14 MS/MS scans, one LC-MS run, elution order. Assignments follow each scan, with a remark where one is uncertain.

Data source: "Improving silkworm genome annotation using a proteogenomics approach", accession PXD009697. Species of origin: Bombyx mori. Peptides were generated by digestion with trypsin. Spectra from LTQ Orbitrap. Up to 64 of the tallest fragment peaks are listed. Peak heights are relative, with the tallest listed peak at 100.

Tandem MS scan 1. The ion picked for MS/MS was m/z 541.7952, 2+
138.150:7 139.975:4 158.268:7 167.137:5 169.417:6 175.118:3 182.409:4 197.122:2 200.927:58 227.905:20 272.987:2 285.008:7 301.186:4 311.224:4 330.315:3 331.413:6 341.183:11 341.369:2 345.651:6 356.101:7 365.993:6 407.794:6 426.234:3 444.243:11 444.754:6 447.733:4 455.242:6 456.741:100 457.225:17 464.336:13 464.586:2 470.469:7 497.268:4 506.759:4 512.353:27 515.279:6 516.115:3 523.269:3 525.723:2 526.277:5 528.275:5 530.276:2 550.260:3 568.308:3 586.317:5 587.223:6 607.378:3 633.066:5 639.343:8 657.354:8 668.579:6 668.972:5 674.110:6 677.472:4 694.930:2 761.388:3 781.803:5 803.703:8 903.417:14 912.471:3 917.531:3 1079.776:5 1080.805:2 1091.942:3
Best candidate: VAPSAAAAPAEK
Est. probability: 60%
Peaks accounted for:
| m/z | ion |
|---|---|
| 426.234 | b5 |
| 444.243 | y4 |
| 447.733 | y10-H2O^2+ |
| 456.741 | y10^2+ |
| 497.268 | b6 |
| 515.279 | y5 |
| 568.308 | b7 |
| 586.317 | y6 |
| 639.343 | b8 |
| 657.354 | y7 |
| 912.471 | y10 |

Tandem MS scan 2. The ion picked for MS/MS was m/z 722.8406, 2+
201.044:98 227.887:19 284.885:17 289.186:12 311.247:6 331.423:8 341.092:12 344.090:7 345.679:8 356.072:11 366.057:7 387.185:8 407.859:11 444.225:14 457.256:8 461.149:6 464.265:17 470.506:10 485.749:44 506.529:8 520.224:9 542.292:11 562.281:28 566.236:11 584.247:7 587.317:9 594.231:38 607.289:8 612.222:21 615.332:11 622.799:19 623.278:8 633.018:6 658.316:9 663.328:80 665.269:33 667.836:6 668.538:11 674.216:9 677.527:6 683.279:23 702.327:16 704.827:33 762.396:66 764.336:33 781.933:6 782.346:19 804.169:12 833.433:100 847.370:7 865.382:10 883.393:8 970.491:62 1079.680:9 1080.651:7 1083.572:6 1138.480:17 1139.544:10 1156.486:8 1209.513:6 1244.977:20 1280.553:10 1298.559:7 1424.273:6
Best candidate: Q[+0.9840]AC[+58.0055]IHAVTGTDAAK
Est. probability: 90%
Peaks accounted for:
| m/z | ion |
|---|---|
| 289.186 | y3 |
| 344.090 | b3-H2O |
| 387.185 | y4-NH3 |
| 485.749 | y10^2+ |
| 542.292 | y11^2+ |
| 562.281 | y6 |
| 594.231 | b5-H2O |
| 622.799 | y12^2+ |
| 658.316 | y13^2+ |
| 663.328 | y7 |
| 665.269 | b6-H2O |
| 683.279 | b6 |
| 762.396 | y8 |
| 764.336 | b7-H2O |
| 782.346 | b7 |
| 833.433 | y9 |
| 865.382 | b8-H2O |
| 883.393 | b8 |
| 970.491 | y10 |
| 1083.572 | y11 |
| 1138.480 | b11-H2O |
| 1156.486 | b11 |
| 1209.513 | b12-H2O |
| 1280.553 | b13-H2O |
| 1298.559 | b13 |

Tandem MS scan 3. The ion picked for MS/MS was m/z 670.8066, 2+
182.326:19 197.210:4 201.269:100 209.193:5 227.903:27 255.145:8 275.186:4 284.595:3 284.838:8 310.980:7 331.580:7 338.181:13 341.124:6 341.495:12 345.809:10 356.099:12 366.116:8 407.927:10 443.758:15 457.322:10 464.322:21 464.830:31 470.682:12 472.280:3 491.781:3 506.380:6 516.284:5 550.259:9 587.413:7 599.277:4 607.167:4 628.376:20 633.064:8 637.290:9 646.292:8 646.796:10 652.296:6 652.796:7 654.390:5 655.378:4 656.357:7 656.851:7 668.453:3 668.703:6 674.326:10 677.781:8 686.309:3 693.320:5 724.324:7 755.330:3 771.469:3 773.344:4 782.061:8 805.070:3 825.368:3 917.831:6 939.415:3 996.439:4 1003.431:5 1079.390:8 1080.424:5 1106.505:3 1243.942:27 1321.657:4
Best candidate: SGLSGGGTSSPDYR
Est. probability: 90%
Mods: none
Calculated mass: 1339.6004 Da
Specificity: one end was not made by the enzyme
Order not shown by the fragments: S1-S4, P11-D12, Y13-R14
Peaks accounted for:
| m/z | ion |
|---|---|
| 338.181 | y2 |
| 550.259 | y4 |
| 599.277 | b8-H2O |
| 637.290 | y5 |
| 686.309 | b9-H2O |
| 724.324 | y6 |
| 773.344 | b10-H2O |
| 825.368 | y7 |
| 939.415 | y9 |
| 996.439 | y10 |
| 1003.431 | b12 |

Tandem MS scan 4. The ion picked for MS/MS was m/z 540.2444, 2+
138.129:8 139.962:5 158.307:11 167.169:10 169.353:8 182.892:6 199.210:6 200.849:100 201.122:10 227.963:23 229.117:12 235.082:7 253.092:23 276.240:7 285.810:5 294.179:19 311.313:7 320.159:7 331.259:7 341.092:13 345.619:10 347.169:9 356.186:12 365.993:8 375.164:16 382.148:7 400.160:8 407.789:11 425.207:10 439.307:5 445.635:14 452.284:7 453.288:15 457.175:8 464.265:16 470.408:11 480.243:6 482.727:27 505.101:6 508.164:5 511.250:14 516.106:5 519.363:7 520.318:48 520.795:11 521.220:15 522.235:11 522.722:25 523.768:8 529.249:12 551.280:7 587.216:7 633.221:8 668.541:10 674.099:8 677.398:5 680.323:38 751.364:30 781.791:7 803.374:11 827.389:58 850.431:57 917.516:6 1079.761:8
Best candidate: DHFEAFGQ(+0.98)K
Est. probability: 95%
Mods: deamidation on Q8
Calculated mass: 1078.4720 Da
Order not shown by the fragments: F6-K9
Peaks accounted for:
| m/z | ion |
|---|---|
| 235.082 | b2-H2O |
| 253.092 | b2 |
| 382.148 | b3-H2O |
| 400.160 | b3 |
| 480.243 | y4 |
| 482.727 | y8^2+ |
| 551.280 | y5 |
| 680.323 | y6 |
| 827.389 | y7 |

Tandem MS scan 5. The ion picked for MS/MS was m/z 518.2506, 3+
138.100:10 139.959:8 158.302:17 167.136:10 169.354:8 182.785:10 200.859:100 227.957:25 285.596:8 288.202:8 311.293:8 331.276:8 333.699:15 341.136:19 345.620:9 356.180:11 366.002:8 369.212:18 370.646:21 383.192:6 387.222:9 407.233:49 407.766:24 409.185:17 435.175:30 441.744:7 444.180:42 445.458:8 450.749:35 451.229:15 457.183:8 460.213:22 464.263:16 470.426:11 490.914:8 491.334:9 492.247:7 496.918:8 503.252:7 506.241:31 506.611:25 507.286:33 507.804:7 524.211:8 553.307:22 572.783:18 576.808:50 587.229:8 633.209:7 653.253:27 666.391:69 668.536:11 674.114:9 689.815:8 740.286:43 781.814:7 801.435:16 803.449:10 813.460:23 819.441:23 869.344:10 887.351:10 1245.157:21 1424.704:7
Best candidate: RPVQ(+0.98)ALFSQ(+0.98)DSM(+15.99)R
Est. probability: 95%
Mods: deamidation on Q4, deamidation on Q9 and oxidation on M12
Calculated mass: 1551.7351 Da
Order not shown by the fragments: R1-A5, S11-M12
Peaks accounted for:
| m/z | ion |
|---|---|
| 333.699 | b6^2+ |
| 370.646 | y6^2+ |
| 407.233 | b7^2+ |
| 409.185 | y3 |
| 435.175 | y7-H2O^2+ |
| 441.744 | b8-H2O^2+ |
| 444.180 | y7^2+ |
| 450.749 | b8^2+ |
| 460.213 | y4-CH4SO |
| 464.263 | b4-H2O |
| 496.918 | parent-CH4SO^3+ |
| 524.211 | y4 |
| 553.307 | b5 |
| 572.783 | b10^2+ |
| 653.253 | y5 |
| 666.391 | b6 |
| 689.815 | b12^2+ |
| 740.286 | y6 |
| 813.460 | b7 |
| 869.344 | y7-H2O |
| 887.351 | y7 |

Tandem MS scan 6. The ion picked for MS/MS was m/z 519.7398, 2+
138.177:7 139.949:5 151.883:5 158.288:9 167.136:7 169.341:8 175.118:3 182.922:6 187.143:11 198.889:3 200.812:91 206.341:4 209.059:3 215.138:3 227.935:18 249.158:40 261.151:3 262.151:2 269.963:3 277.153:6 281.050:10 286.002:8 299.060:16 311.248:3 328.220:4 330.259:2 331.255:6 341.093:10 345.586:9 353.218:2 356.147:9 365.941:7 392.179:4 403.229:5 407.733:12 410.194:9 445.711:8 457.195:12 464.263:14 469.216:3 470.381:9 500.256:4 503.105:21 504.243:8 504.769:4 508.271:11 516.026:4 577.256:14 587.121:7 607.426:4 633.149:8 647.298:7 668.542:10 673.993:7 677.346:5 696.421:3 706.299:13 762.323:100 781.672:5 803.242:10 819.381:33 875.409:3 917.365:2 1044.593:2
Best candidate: YIDEDVER
Est. probability: 95%
Mods: none
Calculated mass: 1037.4666 Da
Order not shown by the fragments: E4-D5, V6-E7
Peaks accounted for:
| m/z | ion |
|---|---|
| 175.118 | y1 |
| 249.158 | a2 |
| 277.153 | b2 |
| 392.179 | b3 |
| 403.229 | y3 |
| 647.298 | y5 |
| 762.323 | y6 |
| 875.409 | y7 |

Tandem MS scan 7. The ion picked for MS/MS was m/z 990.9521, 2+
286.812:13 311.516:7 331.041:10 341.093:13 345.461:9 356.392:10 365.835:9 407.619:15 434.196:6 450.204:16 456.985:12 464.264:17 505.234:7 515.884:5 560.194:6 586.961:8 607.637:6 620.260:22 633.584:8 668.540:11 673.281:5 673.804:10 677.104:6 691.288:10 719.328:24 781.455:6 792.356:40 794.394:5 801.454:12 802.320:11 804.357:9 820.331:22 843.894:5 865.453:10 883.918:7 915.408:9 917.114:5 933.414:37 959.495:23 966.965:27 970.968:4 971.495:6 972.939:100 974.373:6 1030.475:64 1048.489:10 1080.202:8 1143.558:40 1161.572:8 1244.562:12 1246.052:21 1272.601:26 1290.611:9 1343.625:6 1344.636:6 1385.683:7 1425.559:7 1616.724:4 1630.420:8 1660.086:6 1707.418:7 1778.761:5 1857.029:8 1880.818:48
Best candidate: EFN(+0.98)DALELDTIVN(+0.98)ASGDR
Est. probability: 85%
Mods: deamidation on N3 and deamidation on N13
Calculated mass: 1979.8960 Da
Order not shown by the fragments: E1-L6, D9-I11, S15-R18
Peaks accounted for:
| m/z | ion |
|---|---|
| 434.196 | y4 |
| 505.234 | y5 |
| 560.194 | b5-H2O |
| 620.260 | y6 |
| 673.281 | b6-H2O |
| 691.288 | b6 |
| 719.328 | y7 |
| 802.320 | b7-H2O |
| 820.331 | b7 |
| 843.894 | y16-H2O^2+ |
| 915.408 | b8-H2O |
| 933.414 | b8 |
| 1030.475 | y10-H2O |
| 1048.489 | y10 |
| 1143.558 | y11-H2O |
| 1161.572 | y11 |
| 1244.562 | b11-H2O |
| 1272.601 | y12-H2O |
| 1290.611 | y12 |
| 1343.625 | b12-H2O |
| 1344.636 | b12-H2O M+1 |
| 1385.683 | y13-H2O |
| 1616.724 | b15-H2O |

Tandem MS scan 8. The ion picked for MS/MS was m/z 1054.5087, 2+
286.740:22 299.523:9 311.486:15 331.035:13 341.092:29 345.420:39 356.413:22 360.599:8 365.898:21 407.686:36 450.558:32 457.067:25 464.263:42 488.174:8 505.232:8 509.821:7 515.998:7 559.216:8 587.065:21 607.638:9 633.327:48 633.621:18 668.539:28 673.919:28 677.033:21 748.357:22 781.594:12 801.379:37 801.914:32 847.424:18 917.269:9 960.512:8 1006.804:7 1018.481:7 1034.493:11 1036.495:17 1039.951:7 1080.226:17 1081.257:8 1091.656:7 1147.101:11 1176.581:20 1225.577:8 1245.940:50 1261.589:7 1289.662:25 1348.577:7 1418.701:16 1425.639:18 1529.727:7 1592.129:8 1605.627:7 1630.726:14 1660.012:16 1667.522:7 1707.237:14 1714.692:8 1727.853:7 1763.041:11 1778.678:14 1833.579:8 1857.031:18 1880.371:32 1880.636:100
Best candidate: EFNDALELDTIVN(+0.98)ASGDRK
Est. probability: 90%
Mods: deamidation on N13
Calculated mass: 2107.0069 Da
Order not shown by the fragments: E1-D4, A5-L6, D9-T10, A14-K19
Peaks accounted for:
| m/z | ion |
|---|---|
| 488.174 | b4-H2O |
| 559.216 | b5-H2O |
| 633.327 | y6 |
| 748.357 | y7 |
| 801.914 | y15^2+ |
| 847.424 | y8 |
| 960.512 | y9 |
| 1176.581 | y11 |
| 1261.589 | b11 |
| 1289.662 | y12 |
| 1418.701 | y13 |

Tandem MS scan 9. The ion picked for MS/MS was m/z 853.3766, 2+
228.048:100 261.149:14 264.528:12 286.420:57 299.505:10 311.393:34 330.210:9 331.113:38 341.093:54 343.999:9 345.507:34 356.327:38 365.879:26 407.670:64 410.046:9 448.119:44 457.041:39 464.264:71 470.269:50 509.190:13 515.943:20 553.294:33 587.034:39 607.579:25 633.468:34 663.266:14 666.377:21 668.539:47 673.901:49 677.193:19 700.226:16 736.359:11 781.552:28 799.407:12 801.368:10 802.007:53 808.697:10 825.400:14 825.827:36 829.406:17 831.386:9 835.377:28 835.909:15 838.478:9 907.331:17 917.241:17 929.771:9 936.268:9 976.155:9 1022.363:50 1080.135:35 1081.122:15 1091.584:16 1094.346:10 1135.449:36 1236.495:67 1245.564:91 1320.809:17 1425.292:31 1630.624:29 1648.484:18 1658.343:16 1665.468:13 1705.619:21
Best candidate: DGLALTLDDENSN(+0.98)DGR
Est. probability: 45%
Competing matches: DGLALTLDDEN(+0.98)SNDGR - 35%
Localization is not certain.
Peaks accounted for (top candidate):
| m/z | ion |
|---|---|
| 553.294 | b6-H2O |
| 663.266 | y6 |
| 666.377 | b7-H2O |
| 799.407 | b8 |
| 907.331 | y8 |
| 1022.363 | y9 |
| 1135.449 | y10 |
| 1236.495 | y11 |

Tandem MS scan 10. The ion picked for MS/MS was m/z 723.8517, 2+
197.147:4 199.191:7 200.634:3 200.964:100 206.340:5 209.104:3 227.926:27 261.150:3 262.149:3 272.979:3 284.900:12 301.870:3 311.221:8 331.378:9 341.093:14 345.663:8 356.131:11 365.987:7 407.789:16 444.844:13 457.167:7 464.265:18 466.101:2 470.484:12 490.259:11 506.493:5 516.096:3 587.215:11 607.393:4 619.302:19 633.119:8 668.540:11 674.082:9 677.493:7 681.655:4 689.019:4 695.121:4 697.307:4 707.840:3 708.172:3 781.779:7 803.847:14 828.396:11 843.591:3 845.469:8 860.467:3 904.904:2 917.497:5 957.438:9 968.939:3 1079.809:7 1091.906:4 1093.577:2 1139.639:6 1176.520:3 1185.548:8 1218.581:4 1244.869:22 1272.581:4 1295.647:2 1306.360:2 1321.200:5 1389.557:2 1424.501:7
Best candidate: DIN(+0.98)EQ(+0.98)LIEDLSR
Est. probability: 60%
Peaks accounted for:
| m/z | ion |
|---|---|
| 262.149 | y2 |
| 490.259 | y4 |
| 619.302 | y5 |
| 697.307 | b6-H2O |
| 828.396 | b7 |
| 845.469 | y7 |
| 957.438 | b8 |
| 1185.548 | b10 |
| 1218.581 | y10 |
| 1272.581 | b11 |

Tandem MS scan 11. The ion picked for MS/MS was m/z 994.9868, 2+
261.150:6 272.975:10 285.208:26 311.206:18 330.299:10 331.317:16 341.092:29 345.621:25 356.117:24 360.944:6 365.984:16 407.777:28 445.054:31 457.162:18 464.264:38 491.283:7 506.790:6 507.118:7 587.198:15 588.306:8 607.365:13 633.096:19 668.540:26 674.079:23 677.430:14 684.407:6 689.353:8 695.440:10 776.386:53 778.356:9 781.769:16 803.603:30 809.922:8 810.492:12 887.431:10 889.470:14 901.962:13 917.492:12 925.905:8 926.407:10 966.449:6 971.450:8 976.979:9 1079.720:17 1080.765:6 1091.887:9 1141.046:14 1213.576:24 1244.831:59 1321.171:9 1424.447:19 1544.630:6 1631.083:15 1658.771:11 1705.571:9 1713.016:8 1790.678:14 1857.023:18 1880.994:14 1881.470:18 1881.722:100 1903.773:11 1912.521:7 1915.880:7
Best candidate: YEVYAM(+15.99)DVLISTGEAVGR
Est. probability: 80%
Peaks accounted for:
| m/z | ion |
|---|---|
| 588.306 | y6 |
| 689.353 | y7 |
| 776.386 | y8 |
| 889.470 | y9 |
| 1213.576 | b10 |

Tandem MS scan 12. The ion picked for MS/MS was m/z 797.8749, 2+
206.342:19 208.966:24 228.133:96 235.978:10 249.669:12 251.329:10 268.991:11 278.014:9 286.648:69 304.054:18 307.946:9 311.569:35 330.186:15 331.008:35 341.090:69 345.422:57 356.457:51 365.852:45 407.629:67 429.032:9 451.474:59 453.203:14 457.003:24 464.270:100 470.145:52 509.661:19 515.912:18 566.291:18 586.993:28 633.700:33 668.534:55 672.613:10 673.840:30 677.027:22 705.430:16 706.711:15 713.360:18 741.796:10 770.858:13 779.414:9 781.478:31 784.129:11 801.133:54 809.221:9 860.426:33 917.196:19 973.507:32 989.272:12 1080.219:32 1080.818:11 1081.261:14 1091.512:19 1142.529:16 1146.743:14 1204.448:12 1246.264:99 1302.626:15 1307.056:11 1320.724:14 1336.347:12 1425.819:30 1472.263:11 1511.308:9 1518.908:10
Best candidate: YEN(+0.98)DVLFFIYN(+0.98)R
Est. probability: 80%
Peaks accounted for:
| m/z | ion |
|---|---|
| 453.203 | y3 |
| 566.291 | y4 |
| 713.360 | y5 |
| 860.426 | y6 |
| 973.507 | y7 |
| 1142.529 | b9 |
| 1302.626 | y10 |

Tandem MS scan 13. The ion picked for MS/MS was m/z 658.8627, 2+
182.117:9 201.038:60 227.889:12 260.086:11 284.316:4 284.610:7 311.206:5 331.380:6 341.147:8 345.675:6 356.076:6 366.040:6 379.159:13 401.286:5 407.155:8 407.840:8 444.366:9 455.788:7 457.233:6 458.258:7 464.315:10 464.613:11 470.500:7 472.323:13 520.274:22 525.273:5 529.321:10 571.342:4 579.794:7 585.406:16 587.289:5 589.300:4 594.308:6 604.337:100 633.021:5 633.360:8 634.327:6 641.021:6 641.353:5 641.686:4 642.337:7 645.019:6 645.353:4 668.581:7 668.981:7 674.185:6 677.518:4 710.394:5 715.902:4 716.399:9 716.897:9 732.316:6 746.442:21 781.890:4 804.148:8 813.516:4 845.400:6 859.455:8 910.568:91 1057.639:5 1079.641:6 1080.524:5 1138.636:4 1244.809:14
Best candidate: SGDFPDILALLR
Est. probability: 99%
Mods: none
Calculated mass: 1315.7136 Da
Specificity: one end was not made by the enzyme
Order not shown by the fragments: S1-D3, D6-I7, L10-R12
Peaks accounted for:
| m/z | ion |
|---|---|
| 260.086 | b3 |
| 379.159 | a4 |
| 401.286 | y3 |
| 407.155 | b4 |
| 455.788 | y8^2+ |
| 472.323 | y4 |
| 529.321 | y9^2+ |
| 585.406 | y5 |
| 732.316 | b7 |
| 813.516 | y7 |
| 845.400 | b8 |
| 910.568 | y8 |
| 1057.639 | y9 |

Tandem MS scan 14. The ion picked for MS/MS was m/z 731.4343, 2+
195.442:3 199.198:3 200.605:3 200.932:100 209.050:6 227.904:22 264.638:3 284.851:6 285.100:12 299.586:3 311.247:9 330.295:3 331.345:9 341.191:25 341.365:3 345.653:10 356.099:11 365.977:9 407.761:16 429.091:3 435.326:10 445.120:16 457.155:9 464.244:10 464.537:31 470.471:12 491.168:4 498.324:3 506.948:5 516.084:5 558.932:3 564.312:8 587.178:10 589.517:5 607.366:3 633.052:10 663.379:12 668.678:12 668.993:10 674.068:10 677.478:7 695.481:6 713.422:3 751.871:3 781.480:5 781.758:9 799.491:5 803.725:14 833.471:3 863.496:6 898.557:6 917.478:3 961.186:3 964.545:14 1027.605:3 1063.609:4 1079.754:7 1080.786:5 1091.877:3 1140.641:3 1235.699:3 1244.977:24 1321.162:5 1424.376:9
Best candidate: LITAVTSLVQ(+0.98)FLR
Est. probability: 80%
Peaks accounted for:
| m/z | ion |
|---|---|
| 498.324 | b5 |
| 564.312 | y4 |
| 663.379 | y5 |
| 781.480 | b8-H2O |
| 799.491 | b8 |
| 863.496 | y7 |
| 898.557 | b9 |
| 964.545 | y8 |
| 1027.605 | b10 |
| 1063.609 | y9 |
| 1235.699 | y11 |